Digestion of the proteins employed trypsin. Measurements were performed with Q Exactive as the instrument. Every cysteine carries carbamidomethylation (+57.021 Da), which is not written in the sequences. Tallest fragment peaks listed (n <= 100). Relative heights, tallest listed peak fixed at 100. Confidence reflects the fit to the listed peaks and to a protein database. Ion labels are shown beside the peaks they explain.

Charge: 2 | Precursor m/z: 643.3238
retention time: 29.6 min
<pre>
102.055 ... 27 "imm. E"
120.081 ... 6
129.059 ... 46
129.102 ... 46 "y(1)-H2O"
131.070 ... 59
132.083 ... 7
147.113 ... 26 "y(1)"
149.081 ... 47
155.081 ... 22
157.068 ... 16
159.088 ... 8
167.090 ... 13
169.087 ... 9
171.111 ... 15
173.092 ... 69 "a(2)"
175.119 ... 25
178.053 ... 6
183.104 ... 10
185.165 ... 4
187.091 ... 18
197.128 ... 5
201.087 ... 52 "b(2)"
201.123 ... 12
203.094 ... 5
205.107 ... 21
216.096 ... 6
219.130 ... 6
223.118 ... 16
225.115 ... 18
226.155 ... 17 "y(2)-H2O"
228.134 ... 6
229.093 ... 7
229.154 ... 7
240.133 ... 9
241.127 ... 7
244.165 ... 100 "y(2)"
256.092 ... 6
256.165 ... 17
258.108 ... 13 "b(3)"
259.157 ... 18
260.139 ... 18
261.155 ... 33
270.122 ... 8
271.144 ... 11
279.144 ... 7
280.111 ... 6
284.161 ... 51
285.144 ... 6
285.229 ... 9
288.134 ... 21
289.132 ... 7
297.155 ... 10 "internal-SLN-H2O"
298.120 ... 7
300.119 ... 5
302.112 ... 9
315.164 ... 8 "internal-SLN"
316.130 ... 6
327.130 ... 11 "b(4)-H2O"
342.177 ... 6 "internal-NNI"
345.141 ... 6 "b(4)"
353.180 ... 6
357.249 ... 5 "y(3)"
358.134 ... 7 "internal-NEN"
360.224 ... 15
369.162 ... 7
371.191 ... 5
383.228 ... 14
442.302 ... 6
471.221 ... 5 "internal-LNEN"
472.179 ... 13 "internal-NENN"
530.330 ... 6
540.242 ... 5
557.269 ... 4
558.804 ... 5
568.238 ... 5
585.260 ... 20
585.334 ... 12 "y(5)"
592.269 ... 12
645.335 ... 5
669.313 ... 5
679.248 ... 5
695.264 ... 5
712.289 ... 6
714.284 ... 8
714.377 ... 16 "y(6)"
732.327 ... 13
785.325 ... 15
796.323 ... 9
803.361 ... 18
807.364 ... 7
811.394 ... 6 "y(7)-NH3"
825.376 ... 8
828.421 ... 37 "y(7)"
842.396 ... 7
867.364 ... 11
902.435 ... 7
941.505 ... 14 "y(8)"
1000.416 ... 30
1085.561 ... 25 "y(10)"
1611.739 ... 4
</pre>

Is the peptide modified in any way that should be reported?
No, none.

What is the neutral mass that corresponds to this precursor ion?
Applying (m/z − 1.00728) × 2 yields 1284.633 Da.

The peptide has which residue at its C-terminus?
Lysine [K].

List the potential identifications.
- AEGSLNENNIPK	0.99